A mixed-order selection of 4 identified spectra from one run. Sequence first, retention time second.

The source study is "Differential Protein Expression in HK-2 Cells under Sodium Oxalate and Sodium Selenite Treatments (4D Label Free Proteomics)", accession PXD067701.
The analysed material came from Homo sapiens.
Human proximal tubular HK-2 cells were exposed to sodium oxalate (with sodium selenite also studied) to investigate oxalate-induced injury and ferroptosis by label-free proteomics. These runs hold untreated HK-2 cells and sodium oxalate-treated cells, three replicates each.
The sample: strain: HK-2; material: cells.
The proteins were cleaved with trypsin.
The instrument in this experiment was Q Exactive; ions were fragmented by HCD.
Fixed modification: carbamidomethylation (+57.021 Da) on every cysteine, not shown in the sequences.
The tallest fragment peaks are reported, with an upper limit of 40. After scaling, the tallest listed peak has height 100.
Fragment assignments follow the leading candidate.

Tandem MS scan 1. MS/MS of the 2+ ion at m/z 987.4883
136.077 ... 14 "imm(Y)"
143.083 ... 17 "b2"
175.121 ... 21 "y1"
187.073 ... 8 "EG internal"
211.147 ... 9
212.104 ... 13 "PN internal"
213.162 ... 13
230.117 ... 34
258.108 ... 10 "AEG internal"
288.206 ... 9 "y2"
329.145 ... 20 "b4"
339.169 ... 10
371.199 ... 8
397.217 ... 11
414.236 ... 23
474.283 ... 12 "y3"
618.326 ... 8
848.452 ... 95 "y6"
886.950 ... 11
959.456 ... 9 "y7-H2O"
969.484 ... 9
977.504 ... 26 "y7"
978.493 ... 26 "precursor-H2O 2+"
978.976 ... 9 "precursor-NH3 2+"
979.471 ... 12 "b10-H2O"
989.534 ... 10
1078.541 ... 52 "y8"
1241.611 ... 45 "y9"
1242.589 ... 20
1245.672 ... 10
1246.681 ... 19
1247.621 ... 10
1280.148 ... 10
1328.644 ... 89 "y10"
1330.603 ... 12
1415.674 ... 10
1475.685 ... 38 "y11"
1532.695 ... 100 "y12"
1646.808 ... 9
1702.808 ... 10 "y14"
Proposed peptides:
* AAEGLGFSYTEPNYWIR (high, 99%)
RT: 99.8 min

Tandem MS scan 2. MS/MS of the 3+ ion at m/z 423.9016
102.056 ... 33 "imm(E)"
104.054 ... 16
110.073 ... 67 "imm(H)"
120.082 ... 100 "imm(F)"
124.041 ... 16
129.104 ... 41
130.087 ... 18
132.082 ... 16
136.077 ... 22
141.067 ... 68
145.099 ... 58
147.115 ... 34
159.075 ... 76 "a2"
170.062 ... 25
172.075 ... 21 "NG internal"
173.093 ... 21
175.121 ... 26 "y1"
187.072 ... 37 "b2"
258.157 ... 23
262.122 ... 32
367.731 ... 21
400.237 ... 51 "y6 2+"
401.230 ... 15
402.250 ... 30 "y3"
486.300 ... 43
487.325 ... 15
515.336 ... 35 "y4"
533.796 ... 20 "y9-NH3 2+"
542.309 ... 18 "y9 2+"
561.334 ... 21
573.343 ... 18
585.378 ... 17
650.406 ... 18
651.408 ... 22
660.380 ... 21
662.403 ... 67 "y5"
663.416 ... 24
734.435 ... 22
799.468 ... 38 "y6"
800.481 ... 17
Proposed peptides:
* GENGIHFLLNR (high, 99%)
RT: 40.1 min

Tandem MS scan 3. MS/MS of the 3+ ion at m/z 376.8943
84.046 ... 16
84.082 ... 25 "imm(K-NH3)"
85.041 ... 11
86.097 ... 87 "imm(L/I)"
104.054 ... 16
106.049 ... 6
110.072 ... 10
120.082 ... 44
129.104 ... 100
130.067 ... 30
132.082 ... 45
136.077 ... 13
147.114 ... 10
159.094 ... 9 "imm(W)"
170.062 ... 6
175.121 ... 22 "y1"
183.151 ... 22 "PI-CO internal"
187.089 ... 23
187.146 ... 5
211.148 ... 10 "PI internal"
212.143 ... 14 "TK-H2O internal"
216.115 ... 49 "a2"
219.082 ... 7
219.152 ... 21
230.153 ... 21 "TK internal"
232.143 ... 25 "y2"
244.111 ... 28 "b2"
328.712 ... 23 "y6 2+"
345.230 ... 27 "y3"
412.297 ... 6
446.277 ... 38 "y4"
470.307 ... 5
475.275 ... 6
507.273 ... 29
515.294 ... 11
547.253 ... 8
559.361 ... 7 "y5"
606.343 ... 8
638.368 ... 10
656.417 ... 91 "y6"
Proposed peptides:
* GWTKPITIGR (high, 99%)
RT: 23.7 min

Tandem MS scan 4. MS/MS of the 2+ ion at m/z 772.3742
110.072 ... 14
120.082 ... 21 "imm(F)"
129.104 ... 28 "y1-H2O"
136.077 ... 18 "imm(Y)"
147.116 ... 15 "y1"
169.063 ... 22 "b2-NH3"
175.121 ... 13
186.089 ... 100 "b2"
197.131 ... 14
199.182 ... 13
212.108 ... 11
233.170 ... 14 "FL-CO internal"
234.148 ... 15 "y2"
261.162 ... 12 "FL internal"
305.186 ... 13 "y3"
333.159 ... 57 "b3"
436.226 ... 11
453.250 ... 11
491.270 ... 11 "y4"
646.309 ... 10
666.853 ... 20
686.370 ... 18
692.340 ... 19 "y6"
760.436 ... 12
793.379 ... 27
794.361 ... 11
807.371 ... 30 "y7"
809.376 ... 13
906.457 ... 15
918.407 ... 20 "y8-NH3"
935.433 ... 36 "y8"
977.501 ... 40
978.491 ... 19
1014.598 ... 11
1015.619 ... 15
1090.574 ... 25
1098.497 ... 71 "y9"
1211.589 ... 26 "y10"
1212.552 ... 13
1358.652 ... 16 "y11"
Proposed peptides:
* GQFLYQDSNWASK (high, 99%)
RT: 39.1 min